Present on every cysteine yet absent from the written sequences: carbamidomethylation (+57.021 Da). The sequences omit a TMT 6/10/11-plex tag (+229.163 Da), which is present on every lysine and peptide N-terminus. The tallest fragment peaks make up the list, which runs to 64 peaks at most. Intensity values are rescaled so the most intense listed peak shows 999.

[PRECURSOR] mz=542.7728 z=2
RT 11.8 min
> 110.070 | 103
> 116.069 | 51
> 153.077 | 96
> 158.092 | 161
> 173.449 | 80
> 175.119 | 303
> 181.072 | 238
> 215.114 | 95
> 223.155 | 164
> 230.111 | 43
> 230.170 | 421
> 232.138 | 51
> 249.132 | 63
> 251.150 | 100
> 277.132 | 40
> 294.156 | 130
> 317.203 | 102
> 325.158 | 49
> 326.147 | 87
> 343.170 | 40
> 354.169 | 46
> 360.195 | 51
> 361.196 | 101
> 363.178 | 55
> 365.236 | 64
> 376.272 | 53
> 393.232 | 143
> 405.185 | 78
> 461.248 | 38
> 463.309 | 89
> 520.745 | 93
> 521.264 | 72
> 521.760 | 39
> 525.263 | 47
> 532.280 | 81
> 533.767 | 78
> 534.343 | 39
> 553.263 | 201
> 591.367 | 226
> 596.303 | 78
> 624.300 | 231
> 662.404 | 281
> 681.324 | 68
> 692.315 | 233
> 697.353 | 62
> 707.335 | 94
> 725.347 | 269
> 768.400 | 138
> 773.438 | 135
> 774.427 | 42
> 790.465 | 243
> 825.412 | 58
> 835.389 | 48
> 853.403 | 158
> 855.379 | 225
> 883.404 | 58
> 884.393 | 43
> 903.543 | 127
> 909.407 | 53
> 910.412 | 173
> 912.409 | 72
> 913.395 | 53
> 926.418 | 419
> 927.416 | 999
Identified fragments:
175.119: y(1) +R
232.138: y(2) +G
360.195: y(3) +Q
461.248: y(4) +T
532.280: y(5) +A
692.315: y(6) +C
393.232: b(1) +Y
553.263: b(2) +C
624.300: b(3) +A
725.347: b(4) +T
853.403: b(5) +Q
910.412: b(6) +G
158.092: y(1)-NH3
215.114: y(2)-NH3
343.170: y(3)-NH3
707.335: b(4)-H2O
835.389: b(5)-H2O
365.236: a(1)
525.263: a(2)
596.303: a(3)
697.353: a(4)
825.412: a(5)
533.767: precursor-H2O++
230.170: whole tag
Best candidate: YCATQGR (almost certain, 99%)
Elemental formula: C42[13C]4H74N13[15N]O14S
Calculated mass: 1083.5334 Da
Backbone bonds with an ion: 6 of 6
Measured neutral mass: 1083.531 Da
Order not fixed by the main ion series: none

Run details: Sample species: Arabidopsis thaliana. Sample details: material: seedling. Enzyme: trypsin. Peptides were fragmented with HCD and the spectra were recorded on Q Exactive.